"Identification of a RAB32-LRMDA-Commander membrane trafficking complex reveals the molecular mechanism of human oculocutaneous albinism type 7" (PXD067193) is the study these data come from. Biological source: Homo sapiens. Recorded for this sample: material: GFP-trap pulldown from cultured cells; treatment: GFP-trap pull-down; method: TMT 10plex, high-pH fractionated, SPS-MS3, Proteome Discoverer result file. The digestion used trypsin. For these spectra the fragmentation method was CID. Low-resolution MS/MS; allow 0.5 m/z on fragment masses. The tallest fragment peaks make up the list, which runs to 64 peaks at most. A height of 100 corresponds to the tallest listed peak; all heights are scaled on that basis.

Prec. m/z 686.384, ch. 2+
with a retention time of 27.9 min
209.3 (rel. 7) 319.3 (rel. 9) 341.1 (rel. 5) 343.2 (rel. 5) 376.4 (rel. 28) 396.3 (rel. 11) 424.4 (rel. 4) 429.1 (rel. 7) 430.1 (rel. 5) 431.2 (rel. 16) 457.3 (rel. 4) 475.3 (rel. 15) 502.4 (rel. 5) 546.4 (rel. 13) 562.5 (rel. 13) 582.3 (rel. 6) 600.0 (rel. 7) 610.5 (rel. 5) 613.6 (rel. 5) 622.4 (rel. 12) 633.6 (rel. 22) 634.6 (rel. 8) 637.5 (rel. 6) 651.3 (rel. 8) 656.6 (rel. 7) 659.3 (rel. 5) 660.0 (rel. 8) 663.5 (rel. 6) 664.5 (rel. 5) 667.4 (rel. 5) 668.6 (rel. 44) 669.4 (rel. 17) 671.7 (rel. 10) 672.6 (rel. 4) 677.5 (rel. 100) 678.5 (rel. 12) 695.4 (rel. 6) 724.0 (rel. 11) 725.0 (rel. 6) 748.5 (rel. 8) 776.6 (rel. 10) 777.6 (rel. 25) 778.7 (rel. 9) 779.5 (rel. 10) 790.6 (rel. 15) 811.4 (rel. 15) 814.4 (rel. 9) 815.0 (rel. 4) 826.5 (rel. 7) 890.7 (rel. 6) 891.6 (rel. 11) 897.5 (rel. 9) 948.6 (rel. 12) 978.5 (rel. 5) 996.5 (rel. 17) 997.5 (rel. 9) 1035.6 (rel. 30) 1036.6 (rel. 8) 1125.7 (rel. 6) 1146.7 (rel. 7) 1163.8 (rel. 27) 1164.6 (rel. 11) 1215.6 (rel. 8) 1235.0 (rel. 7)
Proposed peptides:
* HAQSGTIMAVK[TMT6plex], 99%
Mods: a TMT 6/10/11-plex tag on K11 | Molecular formula: C56[13C]4H103N16[15N]O17S | Theoretical neutral mass: 1370.7543 Da | Explained intensity: 36% | Cleavages seen: 9 of 10 | From protein: Dual specificity mitogen-activated protein kinase kinase 3 (MAP2K3, P46734) | Residues the ladder does not order: H1-A2
Fragment matches: 1035.6 is y_8; 376.4 is y_1; 1163.8 is y_9; 996.5 is b_10; 475.3 is y_2; 790.6 is y_5; 546.4 is y_3; 948.6 is y_7; 1164.6 is y_9 13C; 891.6 is y_6; 396.3 is a_4; 997.5 is b_10 13C; 319.3 is b_3-H2O; 897.5 is b_9; 1036.6 is y_8 13C; 826.5 is b_8; 209.3 is b_2; 1146.7 is y_9-NH3; 582.3 is b_6; 695.4 is b_7; 667.4 is a_7; 978.5 is b_10-H2O; 457.3 is y_2-H2O; 424.4 is b_4